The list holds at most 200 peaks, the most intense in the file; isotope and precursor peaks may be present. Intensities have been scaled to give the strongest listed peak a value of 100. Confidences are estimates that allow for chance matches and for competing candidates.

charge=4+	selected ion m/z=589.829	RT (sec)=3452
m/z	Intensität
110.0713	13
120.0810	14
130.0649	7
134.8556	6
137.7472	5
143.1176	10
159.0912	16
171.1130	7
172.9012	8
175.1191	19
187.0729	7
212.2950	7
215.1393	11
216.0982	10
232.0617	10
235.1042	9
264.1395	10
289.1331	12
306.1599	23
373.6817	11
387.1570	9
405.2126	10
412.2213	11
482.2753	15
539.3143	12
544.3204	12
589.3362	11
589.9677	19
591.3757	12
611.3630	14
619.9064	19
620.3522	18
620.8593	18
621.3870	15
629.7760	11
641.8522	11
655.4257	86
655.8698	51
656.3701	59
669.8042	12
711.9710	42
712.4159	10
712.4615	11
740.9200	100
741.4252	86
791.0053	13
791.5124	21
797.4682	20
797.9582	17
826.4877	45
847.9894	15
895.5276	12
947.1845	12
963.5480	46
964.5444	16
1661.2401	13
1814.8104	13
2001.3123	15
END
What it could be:
1. WFSQLTLGIAYLHSKSIVHR, 99%
Cleavages seen: 10 of 19; Organism: Homo sapiens; Precursor neutral mass: 2355.287 Da; Order taken from the database: W1-L5, Y11-L12, S14-K15, S16-H19
Peak assignments: immonium H = 110.0713, immonium F = 120.0810, internal LG-CO = 143.1176, immonium W = 159.0912, internal LG = 171.1130, y1 = 175.1191, internal LT = 215.1393, internal SQ = 216.0982, a2 = 306.1599, internal GIAY = 405.2126, y8^2+ = 482.2753, y5 = 611.3630, y10^2+ = 620.3522, y10^2+ iso1 = 620.8593, y11^2+ = 655.8698, y11^2+ iso1 = 656.3701, y12^2+ = 712.4159, y13^2+ = 740.9200, y13^2+ iso1 = 741.4252, y14^2+ = 797.4682, y7 = 826.4877, y15^2+ = 847.9894, y16-H2O^2+ = 895.5276, y8 = 963.5480, y8 iso1 = 964.5444

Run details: Derived from Homo sapiens. Digest: trypsin. Fragmentation type: HCD.